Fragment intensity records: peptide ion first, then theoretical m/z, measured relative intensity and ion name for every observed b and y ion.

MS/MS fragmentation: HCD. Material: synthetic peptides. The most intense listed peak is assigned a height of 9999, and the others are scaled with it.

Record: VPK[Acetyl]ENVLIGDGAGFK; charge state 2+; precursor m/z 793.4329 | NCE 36
147.11: 2199 y1
197.13: 1100 b2
294.18: 2099 y2
351.20: 3701 y3
367.23: 4699 b3
422.24: 1400 y4
468.28: 200 b8^2
479.26: 7699 y5
496.28: 1200 b4
594.29: 1899 y6
610.32: 5000 b5
651.31: 9999 y7
709.39: 1300 b6
743.90: 2900 y14^2
764.39: 5600 y8
822.47: 800 b7
877.48: 6699 y9
976.55: 1899 y10
1090.59: 3100 y11
1219.63: 3701 y12
1389.74: 1700 y13

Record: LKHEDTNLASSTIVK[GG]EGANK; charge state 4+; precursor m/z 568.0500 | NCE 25
147.11: 1400 y1
242.19: 900 b2
261.16: 1700 y2
380.70: 2099 y6^2
389.21: 3100 y4
419.71: 2300 b7^2
430.24: 6498 y7^2
476.25: 5800 b8^2
486.78: 900 y8^2
511.77: 3999 b9^2
518.26: 6801 y5
537.30: 1400 y9^2
555.28: 1800 b10^2
580.82: 1600 y10^2
584.65: 1200 b15^3
598.80: 1000 b11^2
623.31: 600 b5
624.33: 7402 y11^2
649.32: 5600 b12^2
659.85: 9999 y12^2
705.86: 4599 b13^2
716.39: 2900 y13^2
719.37: 1899 y19^3
755.40: 3501 b14^2
760.39: 8300 y6
773.42: 900 y14^2
838.41: 1600 b7
859.46: 6699 y7
951.49: 1100 b8
972.55: 900 y8
1022.53: 600 b9

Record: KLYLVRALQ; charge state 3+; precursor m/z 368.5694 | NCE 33
147.08: 6278 y1
242.19: 2746 b2
260.16: 392 y2
387.26: 9999 b6^2
405.25: 5100 b3
422.77: 4315 b7^2
479.32: 981 b8^2
487.30: 3335 y4
488.30: 785 y8^2
518.33: 2746 b4
586.37: 1961 y5
617.40: 588 b5
773.50: 392 b6
844.54: 785 b7

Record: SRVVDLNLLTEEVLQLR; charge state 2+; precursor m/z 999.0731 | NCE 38
175.12: 3999 y1
244.14: 1750 b2
288.20: 500 y2
343.21: 500 b3
416.26: 750 y3
442.28: 750 b4
449.26: 500 b8^2
505.80: 250 b9^2
529.35: 750 y4
556.33: 500 b10^2
557.30: 9999 b5
628.41: 1999 y5
670.39: 750 b6
685.37: 500 b12^2
757.46: 1500 y6
784.43: 1250 b7
886.50: 500 y7
897.52: 1250 b8
987.55: 1999 y8
1010.60: 1250 b9
1100.63: 1999 y9
1111.65: 500 b10
1213.72: 1250 y10
1240.69: 750 b11
1327.76: 1500 y11
1369.73: 1500 b12
1440.84: 3999 y12
1468.80: 500 b13
1555.87: 1000 y13
1581.88: 250 b14
1654.94: 250 y14
1754.01: 250 y15

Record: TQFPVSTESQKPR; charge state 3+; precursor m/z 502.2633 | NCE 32
175.12: 400 y1
230.11: 9301 b2
272.17: 1500 y2
308.18: 300 y5^2
372.70: 100 y6^2
377.18: 700 b3
400.27: 600 y3
423.23: 400 y7^2
466.74: 2600 y8^2
516.28: 1400 y9^2
528.33: 500 y4
564.80: 9999 y10^2
615.36: 1800 y5
638.34: 5097 y11^2
744.40: 1100 y6
845.45: 1400 y7
932.48: 5600 y8
1031.55: 1700 y9
1128.60: 200 y10

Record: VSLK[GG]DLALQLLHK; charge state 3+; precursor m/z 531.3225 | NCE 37
147.11: 1600 y1
187.11: 2800 b2
255.67: 100 y4^2
284.17: 9999 y2
300.19: 100 b3
319.70: 200 y5^2
329.18: 200 b5^2
376.24: 1000 y6^2
385.72: 200 b6^2
397.26: 4099 y3
411.76: 400 y7^2
421.24: 100 b7^2
510.34: 5497 y4
525.82: 200 y9^2
598.36: 300 b10^2
638.40: 5898 y5
646.89: 2500 y10^2
657.36: 1500 b5
703.43: 900 y11^2
723.43: 100 b12^2
746.95: 1000 y12^2
751.48: 6201 y6
770.44: 1300 b6
822.52: 4799 y7
841.48: 2800 b7
935.60: 1800 y8
954.56: 400 b8
1050.63: 4299 y9
1082.62: 200 b9
1292.77: 600 y10

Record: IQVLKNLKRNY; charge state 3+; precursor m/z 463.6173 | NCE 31
242.15: 2800 b2
341.22: 400 b3
404.23: 600 y6^2
468.27: 3601 y7^2
524.82: 4799 y8^2
574.35: 9999 y9^2
580.32: 1500 y4
638.38: 5800 y10^2
693.40: 1300 y5
807.45: 3401 y6
935.54: 1700 y7
1048.63: 900 y8

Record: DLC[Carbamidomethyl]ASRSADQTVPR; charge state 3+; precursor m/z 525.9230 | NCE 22
229.12: 1999 b2
272.17: 400 y2
300.68: 100 y5^2
358.19: 200 y6^2
371.24: 400 y3
389.15: 1100 b3
431.20: 100 b8^2
460.19: 200 b4
472.29: 800 y4
488.71: 200 b9^2
515.28: 300 y9^2
552.74: 200 b10^2
558.79: 2099 y10^2
594.31: 5898 y11^2
600.35: 500 y5
603.26: 200 b11^2
674.33: 9999 y12^2
715.37: 300 y6
861.39: 100 b8
976.42: 100 b9

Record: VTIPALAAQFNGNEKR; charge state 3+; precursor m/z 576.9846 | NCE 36
175.12: 5600 y1
201.12: 8998 b2
303.21: 3100 y2
432.26: 400 y3
532.27: 2400 y9^2
546.30: 600 y4
567.79: 2400 y10^2
603.32: 5000 y5
624.33: 3100 y11^2
659.85: 1899 y12^2
708.37: 5097 y13^2
717.36: 6000 y6
864.43: 9398 y7
992.49: 6699 y8
1063.53: 9999 y9
1134.57: 7499 y10
1247.65: 2600 y11
1318.69: 1300 y12

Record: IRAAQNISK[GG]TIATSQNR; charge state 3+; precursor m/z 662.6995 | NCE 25
175.12: 300 y1
270.19: 300 b2
289.16: 200 y2
327.69: 400 b6^2
384.23: 600 b7^2
395.21: 200 y7^2
412.27: 300 b4
417.22: 400 y3
427.75: 500 b8^2
504.25: 1600 y4
540.33: 1100 b5
548.81: 1200 b9^2
566.81: 1100 y9^2
599.34: 3100 b10^2
605.30: 5400 y5
610.32: 800 y10^2
654.37: 1899 b6
655.88: 3401 b11^2
676.34: 9999 y6
691.40: 1800 b12^2
741.92: 900 b13^2
767.45: 4499 b7
785.44: 300 b14^2
789.42: 4599 y7
854.48: 1899 b8
890.47: 5097 y8
1096.62: 600 b9
1132.61: 400 y9
1219.64: 1100 y10

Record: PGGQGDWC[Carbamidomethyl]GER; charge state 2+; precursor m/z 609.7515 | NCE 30
155.08: 3501 b2
175.12: 2099 y1
212.10: 1899 b3
304.16: 200 y2
340.16: 2800 b4
361.18: 1800 y3
512.21: 2900 b6
521.21: 2199 y4
532.71: 200 y9^2
561.23: 200 y10^2
707.29: 6498 y5
822.32: 1800 y6
879.34: 8900 y7
1007.40: 1500 y8
1044.38: 500 b10
1064.42: 4899 y9
1121.44: 9999 y10

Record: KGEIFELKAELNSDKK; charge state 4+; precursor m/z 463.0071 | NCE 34
138.11: 1851 y2^2
147.11: 4443 y1
186.12: 1111 b2
239.14: 1851 y4^2
275.21: 8887 y2
296.16: 741 y5^2
315.17: 3702 b3
352.70: 741 y6^2
382.56: 741 y10^3
390.23: 1851 y3
428.25: 9999 b4
452.74: 1851 y8^2
477.27: 8887 y4
508.79: 2222 b9^2
512.29: 370 y13^3
516.79: 3702 y9^2
573.31: 5926 b10^2
575.32: 3702 b5
591.31: 5556 y5
629.86: 1482 b11^2
637.85: 1482 y11^2
704.36: 4073 b6
711.39: 2222 y12^2
767.93: 741 y13^2
817.45: 3702 b7
833.44: 1482 y7
904.47: 3702 y8
945.54: 741 b8
1032.57: 741 y9